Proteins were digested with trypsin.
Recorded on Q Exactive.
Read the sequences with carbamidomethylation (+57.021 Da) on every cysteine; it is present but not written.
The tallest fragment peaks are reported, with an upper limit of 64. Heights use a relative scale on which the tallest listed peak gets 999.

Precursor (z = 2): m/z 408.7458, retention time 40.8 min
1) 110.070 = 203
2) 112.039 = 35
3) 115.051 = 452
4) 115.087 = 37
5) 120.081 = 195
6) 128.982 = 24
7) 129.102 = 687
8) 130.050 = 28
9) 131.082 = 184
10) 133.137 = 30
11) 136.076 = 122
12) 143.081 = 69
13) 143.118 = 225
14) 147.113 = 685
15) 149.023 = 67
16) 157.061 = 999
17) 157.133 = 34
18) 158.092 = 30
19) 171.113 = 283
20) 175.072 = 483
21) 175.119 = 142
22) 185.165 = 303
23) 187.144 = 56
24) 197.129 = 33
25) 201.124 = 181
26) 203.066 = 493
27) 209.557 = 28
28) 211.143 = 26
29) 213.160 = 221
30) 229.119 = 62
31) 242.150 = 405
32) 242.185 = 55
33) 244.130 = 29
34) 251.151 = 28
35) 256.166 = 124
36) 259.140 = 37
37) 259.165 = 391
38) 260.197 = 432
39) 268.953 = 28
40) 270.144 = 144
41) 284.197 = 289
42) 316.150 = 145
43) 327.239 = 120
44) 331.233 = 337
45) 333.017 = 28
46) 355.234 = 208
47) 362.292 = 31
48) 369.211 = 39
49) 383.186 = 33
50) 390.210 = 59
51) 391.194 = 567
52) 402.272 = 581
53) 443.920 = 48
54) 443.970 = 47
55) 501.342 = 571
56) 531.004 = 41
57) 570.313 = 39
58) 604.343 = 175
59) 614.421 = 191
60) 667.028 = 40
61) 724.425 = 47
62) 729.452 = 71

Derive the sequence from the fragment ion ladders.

Precursor neutral mass is 815.477 Da (m/z 408.7458, charge state 2+).

y ions read from the C-terminal end; the starting point is water plus a proton (19.018):
y1 147.113: +128.095 = K
y2 260.197: +113.084 = L/I
y3 331.233: +71.036 = A
y4 402.272: +71.039 = A
y5 501.342: +99.070 = V
y6 614.421: +113.079 = L/I
y7 729.452: +115.031 = D
Between the last y ion and the whole peptide (MH+): 87.03 = S

b ions, from the N-terminus, starting at a proton (1.007):
b2 203.066: +202.059 = maybe A + M, or D + S; order not shown
b3 316.150: +113.084 = L/I

For the matched peptide, SDLVAALK, the calculated mass is 815.475 Da. The masses do not tell L from I, so that choice is not read from the ladders.

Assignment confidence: secure, 99%
Ions assigned: [(129.10, "y1-H2O"), (147.11, "y1"), (175.07, "a2"), (203.07, "b2"), (242.15, "int(VAA)"), (242.19, "y2-H2O"), (256.17, "int(AAL)"), (260.20, "y2"), (284.20, "int(LVA)"), (316.15, "b3"), (331.23, "y3"), (355.23, "int(LVAA)"), (402.27, "y4"), (501.34, "y5"), (614.42, "y6"), (729.45, "y7")]